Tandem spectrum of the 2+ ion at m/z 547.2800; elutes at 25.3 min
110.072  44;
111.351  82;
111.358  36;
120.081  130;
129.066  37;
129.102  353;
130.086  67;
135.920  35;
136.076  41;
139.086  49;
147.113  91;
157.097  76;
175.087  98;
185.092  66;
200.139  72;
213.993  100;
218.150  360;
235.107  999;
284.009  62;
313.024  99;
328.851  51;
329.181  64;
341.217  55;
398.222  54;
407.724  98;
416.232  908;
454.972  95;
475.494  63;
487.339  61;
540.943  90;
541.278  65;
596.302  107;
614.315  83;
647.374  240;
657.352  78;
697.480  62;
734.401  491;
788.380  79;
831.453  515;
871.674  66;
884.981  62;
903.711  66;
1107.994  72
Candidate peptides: {"DFPSTAKEAK": "confident"}
Precursor mass error: +0.3 ppm
Matched intensity: 72%
Backbone bonds with an ion: 5 of 9
Protein's organism: Homo sapiens
Peak annotations:
110.072  44 "unknown";
111.351  82 "unknown";
111.358  36 "unknown";
120.081  130 "imm(F)";
129.066  37 "unknown";
129.102  353 "y1-H2O";
130.086  67 "y1-NH3";
135.920  35 "unknown";
136.076  41 "unknown";
139.086  49 "unknown";
147.113  91 "y1";
157.097  76 "int(PS-CO)";
175.087  98 "unknown";
185.092  66 "int(PS)";
200.139  72 "y2-H2O";
213.993  100 "unknown";
218.150  360 "y2";
235.107  999 "a2";
284.009  62 "unknown";
313.024  99 "unknown";
328.851  51 "unknown";
329.181  64 "y3-H2O";
341.217  55 "unknown";
398.222  54 "unknown";
407.724  98 "y8-NH3++";
416.232  908 "y8++";
454.972  95 "unknown";
475.494  63 "unknown";
487.339  61 "unknown";
540.943  90 "unknown";
541.278  65 "unknown";
596.302  107 "unknown";
614.315  83 "int(PSTAKE)";
647.374  240 "y6";
657.352  78 "unknown";
697.480  62 "unknown";
734.401  491 "y7";
788.380  79 "unknown";
831.453  515 "y8";
871.674  66 "unknown";
884.981  62 "unknown";
903.711  66 "unknown";
1107.994  72 "unknown"

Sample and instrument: Species of origin: Homo sapiens. The sample was digested using trypsin. Acquired with HCD fragmentation.